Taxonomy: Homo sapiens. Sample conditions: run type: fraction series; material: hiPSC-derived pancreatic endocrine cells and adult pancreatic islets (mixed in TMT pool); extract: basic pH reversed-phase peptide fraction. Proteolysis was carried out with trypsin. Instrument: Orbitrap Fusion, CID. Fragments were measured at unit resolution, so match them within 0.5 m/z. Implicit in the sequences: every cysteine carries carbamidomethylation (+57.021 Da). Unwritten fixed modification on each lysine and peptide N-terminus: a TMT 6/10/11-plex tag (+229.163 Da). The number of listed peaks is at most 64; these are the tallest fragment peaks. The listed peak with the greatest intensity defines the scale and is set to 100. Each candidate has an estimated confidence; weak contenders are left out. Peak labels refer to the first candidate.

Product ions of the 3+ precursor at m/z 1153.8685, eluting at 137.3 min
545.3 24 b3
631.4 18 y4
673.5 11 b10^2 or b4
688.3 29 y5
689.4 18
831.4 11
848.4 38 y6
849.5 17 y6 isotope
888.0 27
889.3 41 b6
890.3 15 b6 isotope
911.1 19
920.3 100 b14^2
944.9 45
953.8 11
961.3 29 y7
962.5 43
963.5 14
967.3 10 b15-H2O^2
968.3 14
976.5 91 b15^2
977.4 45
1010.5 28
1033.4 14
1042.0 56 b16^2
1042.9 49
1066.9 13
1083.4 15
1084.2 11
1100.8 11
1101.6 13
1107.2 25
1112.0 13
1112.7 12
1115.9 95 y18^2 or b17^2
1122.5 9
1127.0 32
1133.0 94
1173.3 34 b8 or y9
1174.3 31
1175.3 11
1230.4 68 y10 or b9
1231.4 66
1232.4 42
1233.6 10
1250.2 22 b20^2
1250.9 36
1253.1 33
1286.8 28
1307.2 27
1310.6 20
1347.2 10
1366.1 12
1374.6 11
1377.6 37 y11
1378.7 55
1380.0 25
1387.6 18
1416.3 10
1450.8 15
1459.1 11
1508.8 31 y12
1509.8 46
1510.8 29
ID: SLDQTDM(ox)HGDSEYNIMFGPDICGPGTK (prob. 0.90); else SLDQTDMHGDSEYNIM(ox)FGPDICGPGTK (prob. 0.05)
Mods: oxidation on M7 | Chemical formula: C141[13C]8H229N35[15N]2O51S3 | Monoisotopic mass: 3458.5834 Da | Error: +0.1 ppm | Explained intensity: 40% | Cleavages seen: 9 of 26 | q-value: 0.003 | Termini: one end was not made by the enzyme